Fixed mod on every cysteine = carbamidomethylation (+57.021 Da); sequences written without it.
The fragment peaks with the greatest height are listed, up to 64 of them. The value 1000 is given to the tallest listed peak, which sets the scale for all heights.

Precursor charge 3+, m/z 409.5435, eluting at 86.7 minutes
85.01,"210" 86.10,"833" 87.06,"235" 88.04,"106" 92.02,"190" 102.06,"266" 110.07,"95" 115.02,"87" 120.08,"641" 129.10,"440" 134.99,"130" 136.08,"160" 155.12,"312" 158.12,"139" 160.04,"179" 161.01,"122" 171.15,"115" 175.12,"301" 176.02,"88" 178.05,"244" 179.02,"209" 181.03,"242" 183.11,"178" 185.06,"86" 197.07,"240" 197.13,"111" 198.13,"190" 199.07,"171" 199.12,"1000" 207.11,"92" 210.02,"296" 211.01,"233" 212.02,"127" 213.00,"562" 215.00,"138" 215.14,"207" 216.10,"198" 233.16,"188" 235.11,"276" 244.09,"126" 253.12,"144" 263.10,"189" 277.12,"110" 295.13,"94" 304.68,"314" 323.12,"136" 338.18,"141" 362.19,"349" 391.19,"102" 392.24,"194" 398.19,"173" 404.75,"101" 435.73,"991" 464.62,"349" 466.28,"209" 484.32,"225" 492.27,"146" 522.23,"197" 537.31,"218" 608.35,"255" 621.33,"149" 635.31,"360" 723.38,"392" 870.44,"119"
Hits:
- NELFDAAKYR (prob. 99%)
Monoisotopic mass: 1225.6091 Da | Matched intensity: 39% | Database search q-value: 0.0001 | Observed mass: 1225.609 Da | Stretches of unproven order: N1-E2
Peak identities:
y1 175.12
y2 338.18
y3 466.28
y4 537.31
y5 608.35
y5^2 304.68
y6 723.38
y6^2 362.19
y7 870.44
y7^2 435.73
y8^2 492.27
b2 244.09
a1 87.06
a2 216.10
imm. L/I 86.10
imm. D 88.04
imm. E 102.06
imm. F 120.08
imm. Y 136.08

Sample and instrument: The study covers Homo sapiens and Mus musculus. Proteins were proteolysed with trypsin. The measurements were made on Q Exactive.